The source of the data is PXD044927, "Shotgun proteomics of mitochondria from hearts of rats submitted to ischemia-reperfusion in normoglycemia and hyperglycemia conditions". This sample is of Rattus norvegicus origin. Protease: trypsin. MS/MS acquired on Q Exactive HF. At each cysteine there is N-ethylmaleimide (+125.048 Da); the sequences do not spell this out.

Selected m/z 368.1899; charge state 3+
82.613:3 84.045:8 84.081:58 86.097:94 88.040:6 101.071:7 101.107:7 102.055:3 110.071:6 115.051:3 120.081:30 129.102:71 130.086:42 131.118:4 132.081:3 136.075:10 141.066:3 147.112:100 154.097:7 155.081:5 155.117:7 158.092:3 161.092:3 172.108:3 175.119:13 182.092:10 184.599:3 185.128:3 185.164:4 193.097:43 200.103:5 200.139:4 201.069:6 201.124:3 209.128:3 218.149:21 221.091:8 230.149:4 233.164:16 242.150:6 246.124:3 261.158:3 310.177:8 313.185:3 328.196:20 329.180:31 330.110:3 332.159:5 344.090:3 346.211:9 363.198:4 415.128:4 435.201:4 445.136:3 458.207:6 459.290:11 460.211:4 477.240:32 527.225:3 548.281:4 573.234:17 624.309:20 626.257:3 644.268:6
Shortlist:
  KTCDALQAK (0.99)
Precursor mass error: -0.9 ppm
From protein: proton-translocating NAD(P)(+) transhydrogenase (Nnt, A0A8I6A0P0)
Protein's organism: Rattus norvegicus
Measured neutral mass: 1101.548 Da
Order not shown by the fragments: K1-T2
Explained peaks:
147.112,y1
86.097,imm L/I
129.102,y1-H2O
84.081,imm K-NH3
130.086,y1-NH3
329.180,y3-NH3
218.149,y2
328.196,y3-H2O
573.234,b4
459.290,y4
346.211,y3
221.091,b3-NH3^2
84.045,imm Q-NH3
101.071,imm Q
101.107,a1
242.150,internal LQ
644.268,b5
88.040,imm D
458.207,b3
200.103,internal QA
200.139,y2-H2O
230.149,b2
415.128,internal CDA
185.128,internal AL
330.110,internal TC
172.108,internal QA-CO
445.136,internal TCD
201.124,y2-NH3
626.257,b5-H2O
313.185,internal ALQ
344.090,internal CD